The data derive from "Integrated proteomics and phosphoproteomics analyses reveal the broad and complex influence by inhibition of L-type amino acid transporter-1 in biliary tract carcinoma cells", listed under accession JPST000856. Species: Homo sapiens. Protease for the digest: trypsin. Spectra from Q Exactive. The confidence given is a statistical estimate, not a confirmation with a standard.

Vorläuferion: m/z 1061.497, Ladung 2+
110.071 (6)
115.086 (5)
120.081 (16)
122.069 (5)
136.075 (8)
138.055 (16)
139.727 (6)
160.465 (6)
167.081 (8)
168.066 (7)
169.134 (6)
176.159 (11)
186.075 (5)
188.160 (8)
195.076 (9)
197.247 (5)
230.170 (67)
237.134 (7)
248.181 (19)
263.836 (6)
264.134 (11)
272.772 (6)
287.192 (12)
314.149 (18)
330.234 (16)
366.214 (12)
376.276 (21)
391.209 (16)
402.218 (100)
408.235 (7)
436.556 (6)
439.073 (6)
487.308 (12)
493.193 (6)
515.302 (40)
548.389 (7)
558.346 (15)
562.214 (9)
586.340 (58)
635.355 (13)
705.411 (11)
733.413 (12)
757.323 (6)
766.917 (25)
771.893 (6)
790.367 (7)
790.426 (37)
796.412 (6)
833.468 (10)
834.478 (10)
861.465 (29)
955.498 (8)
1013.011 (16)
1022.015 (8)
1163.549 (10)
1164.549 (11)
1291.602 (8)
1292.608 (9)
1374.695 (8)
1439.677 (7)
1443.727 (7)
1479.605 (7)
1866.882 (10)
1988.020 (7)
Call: [TMT6plex]-GDLAFGAPGPRPPS[Phospho]PFDD
Reliability: almost certain, 99%
PTMs: a TMT 6/10/11-plex tag on the N-terminus and phosphorylation on S14
Chemical formula: C90[13C]4H138N22[15N]O31P
Order not shown by the fragments: P8-S14, P15-D18
Explained peaks: 402.218: b2, 230.170: cleaved tag, 586.340: b4, 515.302: b3, 790.426: b6, 861.465: b7, 120.081: F immonium, 558.346: a4, 733.413: b5, 287.192: b1, 487.308: a3, 705.411: a5, 1164.549: y11-H3PO4 iso1, 1163.549: y11-H3PO4, 833.468: a7, 1292.608: y13-H3PO4 iso1, 562.214: y5-H3PO4, 1291.602: y13-H3PO4, 408.235: internal PGPR, 493.193: y4